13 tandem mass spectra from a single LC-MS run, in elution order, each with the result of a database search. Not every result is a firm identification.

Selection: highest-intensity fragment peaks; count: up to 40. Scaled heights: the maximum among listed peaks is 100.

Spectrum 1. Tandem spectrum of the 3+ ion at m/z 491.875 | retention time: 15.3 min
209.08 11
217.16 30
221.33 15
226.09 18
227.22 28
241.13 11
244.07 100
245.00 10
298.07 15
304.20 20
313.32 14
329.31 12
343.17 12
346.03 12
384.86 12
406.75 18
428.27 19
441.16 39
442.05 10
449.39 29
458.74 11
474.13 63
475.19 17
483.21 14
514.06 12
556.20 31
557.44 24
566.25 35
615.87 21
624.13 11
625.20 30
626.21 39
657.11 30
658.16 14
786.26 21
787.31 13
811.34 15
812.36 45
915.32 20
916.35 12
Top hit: DQVSEEETN(deam)HER
Assignment confidence: very high
Theoretical neutral mass: 1472.6015 Da
Bonds covered: 8 of 11
Organism: Bacillus subtilis
Order not shown by the fragments: D1-Q2, S4-E5, E11-R12
Marked peaks: 221.33 = y3^2, 226.09 = b2-H2O, 244.07 = b2, 304.20 = y2, 329.31 = y5^2, 343.17 = b3, 441.16 = y3, 442.05 = y3 isotope, 556.20 = y4, 566.25 = y9^2, 615.87 = y10^2, 657.11 = y5, 658.16 = y5 isotope, 786.26 = y6, 787.31 = y6 isotope, 915.32 = y7, 916.35 = y7 isotope

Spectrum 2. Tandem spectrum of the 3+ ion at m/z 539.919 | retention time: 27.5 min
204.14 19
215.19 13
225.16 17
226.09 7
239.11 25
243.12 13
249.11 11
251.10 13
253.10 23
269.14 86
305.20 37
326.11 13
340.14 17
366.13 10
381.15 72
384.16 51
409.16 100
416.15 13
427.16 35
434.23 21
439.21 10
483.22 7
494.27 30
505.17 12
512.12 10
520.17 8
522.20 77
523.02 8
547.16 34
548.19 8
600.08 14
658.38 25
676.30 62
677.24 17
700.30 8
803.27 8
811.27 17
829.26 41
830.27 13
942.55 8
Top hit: THTMEN(deam)GGIELETGK
Assignment confidence: high
Theoretical neutral mass: 1616.7352 Da
Bonds covered: 9 of 14
Organism: Bacillus subtilis
Order not shown by the fragments: T1-H2, M4-E5, N6-G8, G14-K15
Marked peaks: 204.14 = y2, 239.11 = b2, 305.20 = y3, 340.14 = b3, 416.15 = y4-H2O, 434.23 = y4, 547.16 = y5, 548.19 = y5 isotope, 600.08 = b5, 658.38 = y6-H2O, 676.30 = y6, 677.24 = y6 isotope, 811.27 = b8-H2O, 829.26 = b8, 830.27 = b8 isotope, 942.55 = b9

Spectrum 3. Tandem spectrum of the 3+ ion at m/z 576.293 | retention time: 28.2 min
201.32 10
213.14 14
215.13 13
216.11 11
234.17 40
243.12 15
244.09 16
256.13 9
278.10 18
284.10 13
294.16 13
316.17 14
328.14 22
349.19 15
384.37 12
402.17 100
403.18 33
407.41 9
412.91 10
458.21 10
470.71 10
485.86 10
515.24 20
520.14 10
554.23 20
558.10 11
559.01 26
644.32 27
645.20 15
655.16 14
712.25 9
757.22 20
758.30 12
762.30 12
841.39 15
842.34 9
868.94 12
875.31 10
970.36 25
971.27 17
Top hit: GRN(deam)PQTGEEIEIPASK
Assignment confidence: low
Other candidates: GRNPQ(deam)TGEEIEIPASK - low
Same sequence; the site is what is uncertain.
Organism: Bacillus subtilis
Marked peaks under the best match: 234.17 = y2, 328.14 = b6^2, 402.17 = y4, 403.18 = y4 isotope, 485.86 = b9^2, 515.24 = y5, 554.23 = b5, 644.32 = y6, 645.20 = y6 isotope, 712.25 = b7, 841.39 = b8, 842.34 = b8 isotope, 970.36 = b9, 971.27 = b9 isotope

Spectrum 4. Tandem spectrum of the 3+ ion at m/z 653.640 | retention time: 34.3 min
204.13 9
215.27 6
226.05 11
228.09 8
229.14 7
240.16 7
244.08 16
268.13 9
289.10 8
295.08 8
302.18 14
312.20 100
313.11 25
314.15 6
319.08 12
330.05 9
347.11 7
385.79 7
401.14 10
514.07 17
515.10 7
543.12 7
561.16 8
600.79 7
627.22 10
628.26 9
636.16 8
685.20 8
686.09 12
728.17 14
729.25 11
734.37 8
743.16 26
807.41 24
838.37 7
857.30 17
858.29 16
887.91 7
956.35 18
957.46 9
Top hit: WC(cam)GAN(deam)GIDKVETLSDHR
Assignment confidence: high
Theoretical neutral mass: 1957.8952 Da
Bonds covered: 9 of 16
Organism: Bacillus subtilis
Order not shown by the fragments: W1-C2, G3-N5, G6-I7, D8-K9, S14-D15, H16-R17
Marked peaks: 295.08 = y2-NH3, 312.20 = y2, 319.08 = a2, 347.11 = b2, 514.07 = y4, 515.10 = y4 isotope, 600.79 = y10^2, 627.22 = y5, 685.20 = y12^2, 728.17 = y6, 743.16 = b7-NH3 or y13^2, 857.30 = y7, 956.35 = y8, 957.46 = y8 isotope

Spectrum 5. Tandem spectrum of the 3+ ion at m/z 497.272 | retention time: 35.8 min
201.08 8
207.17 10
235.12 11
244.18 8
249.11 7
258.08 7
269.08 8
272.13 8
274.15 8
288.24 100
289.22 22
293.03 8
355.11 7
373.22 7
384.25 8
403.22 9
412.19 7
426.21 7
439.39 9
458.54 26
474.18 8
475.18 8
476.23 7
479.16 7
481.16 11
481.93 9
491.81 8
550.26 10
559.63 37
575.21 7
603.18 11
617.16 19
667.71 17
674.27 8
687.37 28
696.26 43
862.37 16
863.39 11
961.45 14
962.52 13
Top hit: no reliable match

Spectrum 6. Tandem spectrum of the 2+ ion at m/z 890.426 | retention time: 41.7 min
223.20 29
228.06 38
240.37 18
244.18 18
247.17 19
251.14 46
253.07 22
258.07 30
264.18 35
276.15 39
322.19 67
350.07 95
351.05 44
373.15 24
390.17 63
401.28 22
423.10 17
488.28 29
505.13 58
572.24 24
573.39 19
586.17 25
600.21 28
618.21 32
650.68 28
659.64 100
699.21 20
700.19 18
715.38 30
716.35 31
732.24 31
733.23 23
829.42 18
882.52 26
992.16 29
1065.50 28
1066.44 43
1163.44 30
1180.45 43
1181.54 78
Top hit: YWLHN(deam)GYINIDNEK
Assignment confidence: high
Other candidates: YWLHNGYIN(deam)IDNEK - very low
Same sequence; the site is what is uncertain.
Theoretical neutral mass: 1778.8264 Da
Bonds covered: 9 of 13
Organism: Bacillus subtilis
Order not shown by the fragments: Y1-W2, L3-H4, G6-Y7, E13-K14
Marked peaks under the best match: 258.07 = y2-H2O, 276.15 = y2, 322.19 = a2, 350.07 = b2, 373.15 = y3-NH3, 390.17 = y3, 423.10 = y7^2, 505.13 = y4, 572.24 = a4, 600.21 = b4, 618.21 = y5, 715.38 = b5, 716.35 = y12^2, 732.24 = y6, 1065.50 = y9, 1180.45 = y10

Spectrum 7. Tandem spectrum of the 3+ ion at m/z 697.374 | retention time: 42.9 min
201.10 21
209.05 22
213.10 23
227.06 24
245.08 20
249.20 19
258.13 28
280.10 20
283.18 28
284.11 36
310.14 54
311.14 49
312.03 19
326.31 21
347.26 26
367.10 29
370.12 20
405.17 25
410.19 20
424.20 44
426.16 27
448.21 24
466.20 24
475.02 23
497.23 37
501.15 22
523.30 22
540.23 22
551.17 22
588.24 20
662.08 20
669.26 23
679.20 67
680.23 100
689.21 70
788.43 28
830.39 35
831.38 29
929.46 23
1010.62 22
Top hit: KLYPN(deam)GGVVEDEVTLQSIK
Assignment confidence: high
Theoretical neutral mass: 2089.0943 Da
Bonds covered: 8 of 18
Organism: Bacillus subtilis
Order not shown by the fragments: K1-Y3, P4-G7, E10-E12, L15-Q16, S17-K19
Marked peaks: 347.26 = y3, 405.17 = b3, 588.24 = y5, 680.23 = y12^2, 689.21 = y6, 788.43 = y7, 830.39 = b8, 929.46 = b9

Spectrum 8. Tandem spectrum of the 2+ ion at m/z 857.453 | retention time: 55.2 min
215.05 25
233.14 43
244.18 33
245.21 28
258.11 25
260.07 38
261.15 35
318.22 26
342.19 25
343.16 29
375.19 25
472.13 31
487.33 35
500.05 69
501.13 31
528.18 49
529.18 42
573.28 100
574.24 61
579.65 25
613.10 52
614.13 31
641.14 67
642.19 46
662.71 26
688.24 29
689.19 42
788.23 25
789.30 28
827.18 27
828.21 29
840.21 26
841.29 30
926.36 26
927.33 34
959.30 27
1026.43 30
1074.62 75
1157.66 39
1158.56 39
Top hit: AN(deam)GFHLWVVSDNLLK
Assignment confidence: high
Theoretical neutral mass: 1712.8886 Da
Bonds covered: 8 of 14
Organism: Bacillus subtilis
Order not shown by the fragments: A1-G3, F4-H5, S10-D11, N12-L13, L14-K15
Marked peaks: 244.18 = b3, 260.07 = y2, 487.33 = y4, 528.18 = b5, 641.14 = b6, 689.19 = y6, 788.23 = y7, 827.18 = b7, 926.36 = b8

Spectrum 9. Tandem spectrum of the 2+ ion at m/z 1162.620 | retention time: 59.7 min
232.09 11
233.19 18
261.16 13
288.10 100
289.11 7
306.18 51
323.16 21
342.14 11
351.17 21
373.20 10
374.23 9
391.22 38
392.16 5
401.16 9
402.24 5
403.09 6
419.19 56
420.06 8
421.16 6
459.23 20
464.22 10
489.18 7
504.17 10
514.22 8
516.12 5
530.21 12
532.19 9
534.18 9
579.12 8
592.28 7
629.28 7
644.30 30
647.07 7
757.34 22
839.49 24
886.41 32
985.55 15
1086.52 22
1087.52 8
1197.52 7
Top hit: none found

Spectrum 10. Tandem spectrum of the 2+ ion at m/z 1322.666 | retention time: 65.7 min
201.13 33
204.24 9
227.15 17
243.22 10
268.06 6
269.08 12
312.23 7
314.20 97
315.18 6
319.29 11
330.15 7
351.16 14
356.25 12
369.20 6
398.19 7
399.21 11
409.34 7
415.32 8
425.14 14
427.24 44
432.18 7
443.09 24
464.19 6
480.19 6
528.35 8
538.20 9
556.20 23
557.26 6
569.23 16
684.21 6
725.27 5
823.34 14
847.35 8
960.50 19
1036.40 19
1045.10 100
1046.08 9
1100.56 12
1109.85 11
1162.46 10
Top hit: SIIIEPGITLNEMASDIYN(deam)HIDGK
Assignment confidence: very high
Theoretical neutral mass: 2643.3102 Da
Bonds covered: 13 of 23
Organism: Bacillus subtilis
Order not shown by the fragments: S1-I2, P6-I8, T9-A14, S15-D16, G23-K24
Marked peaks: 201.13 = b2, 204.24 = y2, 314.20 = b3, 319.29 = y3, 399.21 = a4, 409.34 = b4-H2O, 415.32 = y4-NH3, 427.24 = b4, 432.18 = y4, 528.35 = a5, 538.20 = b5-H2O, 556.20 = b5, 557.26 = b5 isotope, 569.23 = y5, 684.21 = y6, 823.34 = b8, 847.35 = y7, 960.50 = y8, 1045.10 = y19^2, 1100.56 = y20-H2O^2, 1162.46 = y10

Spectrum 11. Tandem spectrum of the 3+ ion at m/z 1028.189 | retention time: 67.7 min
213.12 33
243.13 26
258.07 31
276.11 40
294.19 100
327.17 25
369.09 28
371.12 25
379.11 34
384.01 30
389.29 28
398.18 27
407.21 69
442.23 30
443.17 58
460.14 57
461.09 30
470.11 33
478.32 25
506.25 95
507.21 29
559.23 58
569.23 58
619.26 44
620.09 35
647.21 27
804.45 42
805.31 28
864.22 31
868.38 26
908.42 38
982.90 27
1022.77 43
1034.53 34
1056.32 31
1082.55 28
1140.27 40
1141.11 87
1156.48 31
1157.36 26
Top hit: HGVIVINAPNGN(deam)TISTAEHTFAMISSLMR
Assignment confidence: low
Other candidates: HGVIVINAPN(deam)GNTISTAEHTFAMISSLMR - very low
Same sequence; the site is what is uncertain.
Marked peaks under the best match: 276.11 = b3-H2O, 294.19 = b3, 389.29 = b4-H2O, 407.21 = b4, 478.32 = a5, 506.25 = y4 or b5, 619.26 = b6, 647.21 = y11^2, 804.45 = b8, 805.31 = b8 isotope, 908.42 = y8, 982.90 = y28^3, 1034.53 = y19^2, 1082.55 = y20-H2O^2, 1140.27 = y21^2, 1156.48 = y10, 1157.36 = y10 isotope

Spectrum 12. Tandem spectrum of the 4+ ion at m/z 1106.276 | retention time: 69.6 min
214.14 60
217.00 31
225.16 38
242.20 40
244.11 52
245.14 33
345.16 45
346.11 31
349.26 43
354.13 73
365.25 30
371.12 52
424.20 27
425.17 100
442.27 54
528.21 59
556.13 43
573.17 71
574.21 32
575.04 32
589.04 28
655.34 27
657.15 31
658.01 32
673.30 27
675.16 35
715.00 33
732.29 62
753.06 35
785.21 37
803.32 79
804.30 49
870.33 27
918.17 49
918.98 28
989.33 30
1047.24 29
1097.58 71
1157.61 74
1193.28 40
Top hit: QLEAMTEDETDQIANYANASALLYHSLPEVNWAGFYFAK selected as M+1
Assignment confidence: low
Other candidates: QLEAMTEDETDQIANYANASALLYHSLPEVN(deam)WAGFYFAK - very low
The extra dalton could be deamidation or an isotope peak.
Marked peaks under the best match: 214.14 = a2, 242.20 = b2, 354.13 = b3-NH3, 365.25 = y3, 371.12 = b3, 424.20 = b4-H2O, 425.17 = b4-NH3, 442.27 = b4, 528.21 = y4, 556.13 = b5-NH3, 573.17 = b5, 574.21 = b5 isotope, 675.16 = y5, 715.00 = y12^2, 732.29 = y6, 803.32 = y7 or b7, 989.33 = y8, 1047.24 = b9

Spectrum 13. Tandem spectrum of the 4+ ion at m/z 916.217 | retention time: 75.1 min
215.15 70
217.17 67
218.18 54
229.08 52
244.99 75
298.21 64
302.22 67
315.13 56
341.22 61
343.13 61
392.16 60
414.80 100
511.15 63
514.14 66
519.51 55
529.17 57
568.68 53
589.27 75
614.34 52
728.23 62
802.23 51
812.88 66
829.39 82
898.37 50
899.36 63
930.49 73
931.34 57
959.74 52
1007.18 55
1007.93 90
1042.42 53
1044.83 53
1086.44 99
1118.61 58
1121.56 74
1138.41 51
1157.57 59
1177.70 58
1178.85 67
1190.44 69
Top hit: unidentified

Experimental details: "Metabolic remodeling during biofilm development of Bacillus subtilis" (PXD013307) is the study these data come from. Origin (species): Bacillus subtilis subsp. subtilis NCIB 3610 = ATCC 6051 = DSM 10. Recorded for this sample: strain: NCIB 3610; material: pellicle biofilm cells; time: 28 h. Digested with trypsin. Acquired with HCD fragmentation. Fragments were measured at unit resolution, so match them within 0.5 m/z.